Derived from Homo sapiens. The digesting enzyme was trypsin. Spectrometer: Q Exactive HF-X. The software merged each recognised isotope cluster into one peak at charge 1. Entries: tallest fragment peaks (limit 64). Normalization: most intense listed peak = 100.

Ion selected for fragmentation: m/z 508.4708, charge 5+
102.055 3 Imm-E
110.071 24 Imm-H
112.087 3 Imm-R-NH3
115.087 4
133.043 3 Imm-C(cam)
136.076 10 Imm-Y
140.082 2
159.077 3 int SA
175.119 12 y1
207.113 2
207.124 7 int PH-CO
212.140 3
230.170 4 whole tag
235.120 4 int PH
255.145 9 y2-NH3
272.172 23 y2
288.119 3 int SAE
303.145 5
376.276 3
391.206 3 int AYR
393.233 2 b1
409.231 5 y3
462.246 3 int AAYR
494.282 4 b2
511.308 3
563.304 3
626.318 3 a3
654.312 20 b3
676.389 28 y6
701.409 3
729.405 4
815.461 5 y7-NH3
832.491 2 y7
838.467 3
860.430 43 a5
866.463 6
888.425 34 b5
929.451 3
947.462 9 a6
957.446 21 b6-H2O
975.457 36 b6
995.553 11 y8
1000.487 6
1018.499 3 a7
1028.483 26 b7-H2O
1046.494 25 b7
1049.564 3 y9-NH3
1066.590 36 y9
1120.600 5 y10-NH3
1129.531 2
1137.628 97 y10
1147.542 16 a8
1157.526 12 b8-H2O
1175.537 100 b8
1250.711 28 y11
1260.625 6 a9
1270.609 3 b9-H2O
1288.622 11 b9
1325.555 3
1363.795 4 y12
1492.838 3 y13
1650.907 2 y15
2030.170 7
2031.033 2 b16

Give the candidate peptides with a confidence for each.
[TMT6plex]-YTC[Carbamidomethyl]PHSAEILAAYRPAVHPR
Estimated confidence: secure, 99%

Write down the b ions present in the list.
b1, b2, b3, b5, b6, b7, b8, b9 and b16.

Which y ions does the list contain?
y1, y2, y3, y6, y7, y8, y9, y10, y11, y12, y13 and y15.